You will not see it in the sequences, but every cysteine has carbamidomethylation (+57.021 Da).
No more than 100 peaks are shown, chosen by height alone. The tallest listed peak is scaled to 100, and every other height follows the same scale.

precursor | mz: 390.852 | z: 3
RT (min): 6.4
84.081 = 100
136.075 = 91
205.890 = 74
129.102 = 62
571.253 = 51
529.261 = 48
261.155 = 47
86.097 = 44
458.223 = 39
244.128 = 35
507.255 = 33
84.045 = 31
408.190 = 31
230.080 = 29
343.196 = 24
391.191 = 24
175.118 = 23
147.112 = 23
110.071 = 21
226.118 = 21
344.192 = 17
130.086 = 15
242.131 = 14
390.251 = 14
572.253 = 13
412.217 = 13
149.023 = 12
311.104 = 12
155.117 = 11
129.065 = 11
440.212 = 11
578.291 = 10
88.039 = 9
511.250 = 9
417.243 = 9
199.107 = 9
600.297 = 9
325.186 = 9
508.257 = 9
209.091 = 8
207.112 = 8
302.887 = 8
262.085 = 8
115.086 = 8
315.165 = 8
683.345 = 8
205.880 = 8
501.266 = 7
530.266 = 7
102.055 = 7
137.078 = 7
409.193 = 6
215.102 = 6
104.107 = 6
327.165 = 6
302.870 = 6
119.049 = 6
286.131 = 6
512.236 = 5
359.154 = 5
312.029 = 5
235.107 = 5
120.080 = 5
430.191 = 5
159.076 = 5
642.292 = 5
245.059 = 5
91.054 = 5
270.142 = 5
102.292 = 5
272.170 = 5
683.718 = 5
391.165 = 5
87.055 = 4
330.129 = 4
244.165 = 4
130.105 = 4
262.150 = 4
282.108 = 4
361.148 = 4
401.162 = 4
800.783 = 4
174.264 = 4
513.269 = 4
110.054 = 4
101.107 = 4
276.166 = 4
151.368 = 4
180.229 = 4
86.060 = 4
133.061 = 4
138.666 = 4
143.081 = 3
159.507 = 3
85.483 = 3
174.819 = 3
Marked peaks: y1 = 147.112, y2 = 261.155, y3 = 408.190, y4 = 571.253, y4(2+) = 286.131, y5 = 642.292, b2 = 244.128, b3 = 343.196, b4 = 458.223, b5 = 529.261, b6 = 600.297, y1-H2O = 129.102, y1-NH3 = 130.086, y3-CH4SO = 344.192, y4-CH4SO = 507.255, y5-CH4SO = 578.291, b2-H2O = 226.118, b3-H2O = 325.186, b4-H2O = 440.212, b5-H2O = 511.250, b5-NH3 = 512.236, a1 = 101.107, a5 = 501.266, DVD internal = 330.129, DVDA internal = 401.162, immonium K-NH3 = 84.081, immonium N = 87.055, immonium D = 88.039, immonium Y = 136.075, y1-H2O iso1 = 130.105, immonium Y iso1 = 137.078, y3 iso1 = 409.193, y4-CH4SO iso1 = 508.257, b5 iso1 = 530.266, y4 iso1 = 572.253
Shortlist:
1. KDVDAAYM(ox)NK - 99%
Mods: oxidation on M8
Calculated monoisotopic mass: 1169.5387 Da
Intensity explained: 57%
Cleavages seen: 8 of 9
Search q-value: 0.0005
Observed mass: 1169.534 Da
Order taken from the database: K1-D2

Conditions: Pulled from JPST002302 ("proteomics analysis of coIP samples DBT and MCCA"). Source organism: Mus musculus. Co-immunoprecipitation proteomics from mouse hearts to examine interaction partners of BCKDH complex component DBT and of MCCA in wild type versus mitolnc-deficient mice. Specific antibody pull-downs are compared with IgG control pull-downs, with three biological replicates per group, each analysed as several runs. Recorded for this sample: genotype: wild type; treatment: anti-MCCA antibody pull-down. The digesting enzyme was trypsin. Instrument = Q Exactive; fragmentation = HCD.